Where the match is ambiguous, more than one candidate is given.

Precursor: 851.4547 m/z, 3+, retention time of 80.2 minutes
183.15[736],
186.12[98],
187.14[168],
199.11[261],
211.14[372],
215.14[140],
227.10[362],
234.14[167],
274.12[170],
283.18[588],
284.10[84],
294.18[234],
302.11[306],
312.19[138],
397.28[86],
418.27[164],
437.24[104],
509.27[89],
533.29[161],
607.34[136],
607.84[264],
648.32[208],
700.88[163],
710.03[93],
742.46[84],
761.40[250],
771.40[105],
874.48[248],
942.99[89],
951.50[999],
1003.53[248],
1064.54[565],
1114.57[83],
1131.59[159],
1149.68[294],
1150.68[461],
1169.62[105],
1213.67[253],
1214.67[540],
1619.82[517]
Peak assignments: 234.14 y2 +SK, 418.27 y4 +AL, 533.29 y5 +D, 648.32 y6 +D, 761.40 y7 +I, 874.48 y8 +L, 1003.53 y9 +E, 1131.59 y10 +Q, 1619.82 y14, 951.50 y17++ +PGK, 1064.54 y19++ +PE, 1169.62 y21++ +PL, 215.14 b2 +LT, 312.19 b3 +P, 1114.57 y10-NH3, 942.99 y17-NH3++, 294.18 b3-H2O, 187.14 a2, 183.15 int. PL-CO, 186.12 int. GK, 199.11 int. TP, 211.14 int. PL, 227.10 int. PE, 283.18 int. PGK, 437.24 int. PLPE, 509.27 int. PEPGK
Putative peptide: LTPLPEPGKPDYIQELIDDALSK (99%)
Modified residues: none
Chemical formula: C116H186N26O38
Calculated mass: 2551.3421 Da
Explained intensity: 70%
Backbone bonds with an ion: 13 of 22
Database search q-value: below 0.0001
Precursor neutral mass: 2551.342 Da
Stretches of unproven order: L1-T2, P5-E6, P7-K9, P10-I13, A20-L21, S22-K23

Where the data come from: Sample species: Maribacter sp. MAR_2009_72. Recorded for this sample: strain: MAR_2009_72 (DSM 29384); material: cells; medium: HaHa_100V with 0.3 g/L casamino acids; treatment: galactose; dose: 2 g/L; time: harvest at OD600 0.25. For digestion, trypsin was used. Acquisition: HCD on Q Exactive HF.